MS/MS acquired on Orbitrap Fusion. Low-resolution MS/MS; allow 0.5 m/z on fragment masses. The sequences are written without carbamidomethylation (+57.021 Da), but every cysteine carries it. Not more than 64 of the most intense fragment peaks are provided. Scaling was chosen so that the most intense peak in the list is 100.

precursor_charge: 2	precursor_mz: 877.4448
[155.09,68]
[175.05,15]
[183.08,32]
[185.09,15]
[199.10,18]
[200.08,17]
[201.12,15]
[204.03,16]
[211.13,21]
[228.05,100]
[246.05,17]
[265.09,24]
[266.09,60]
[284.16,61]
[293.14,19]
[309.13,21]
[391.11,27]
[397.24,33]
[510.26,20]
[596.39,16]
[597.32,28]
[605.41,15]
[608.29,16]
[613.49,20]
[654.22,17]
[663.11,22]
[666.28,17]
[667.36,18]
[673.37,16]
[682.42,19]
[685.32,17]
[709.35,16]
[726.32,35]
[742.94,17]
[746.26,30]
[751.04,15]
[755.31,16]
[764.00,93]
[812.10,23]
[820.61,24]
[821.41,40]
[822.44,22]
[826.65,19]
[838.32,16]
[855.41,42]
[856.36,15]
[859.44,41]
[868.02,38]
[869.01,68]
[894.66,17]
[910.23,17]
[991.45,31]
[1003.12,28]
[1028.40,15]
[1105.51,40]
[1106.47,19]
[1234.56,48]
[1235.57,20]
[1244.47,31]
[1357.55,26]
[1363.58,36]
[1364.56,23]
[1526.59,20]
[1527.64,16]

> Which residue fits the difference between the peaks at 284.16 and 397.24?
Here the gap is 113.08, a match for leucine or isoleucine (L/I) with its residue mass of 113.08.

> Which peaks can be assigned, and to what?
y1 +K(+8.01) = 155.09, y2 +E = 284.16, y3 +L = 397.24, y4 +L = 510.26, y5 +S = 597.32, y6 +E = 726.32, y7 +E = 855.41, y8 +K(+8.01) = 991.45, y9 +N = 1105.51, y10 +E = 1234.56, y11 +E = 1363.58, y11++ = 682.42, y12 +Y = 1526.59, y12++ = 764.00, b2 +LN = 228.05, b3 +Y = 391.11, b8 = 1028.40, b10 +ES = 1244.47, b11 +L = 1357.55, y2-H2O = 266.09, y6-NH3 = 709.35, y7-NH3 = 838.32, y11-H2O++ = 673.37, b2-NH3 = 211.13, b6-NH3 = 746.26, parent-H2O++ = 868.02, y7 M+1 = 856.36, y9 M+1 = 1106.47, y10 M+1 = 1235.57, y11 M+1 = 1364.56, y12 M+1 = 1527.64

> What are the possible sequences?
LNYEENK(+8.01)EESLLEK(+8.01)
Assignment confidence: firm

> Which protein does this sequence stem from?
Structural maintenance of chromosomes protein 2 (SMC2, O95347), residues 468 to 481.

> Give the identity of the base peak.
m/z 228.05 = b2; the first 2 residues (LN), charge 1+.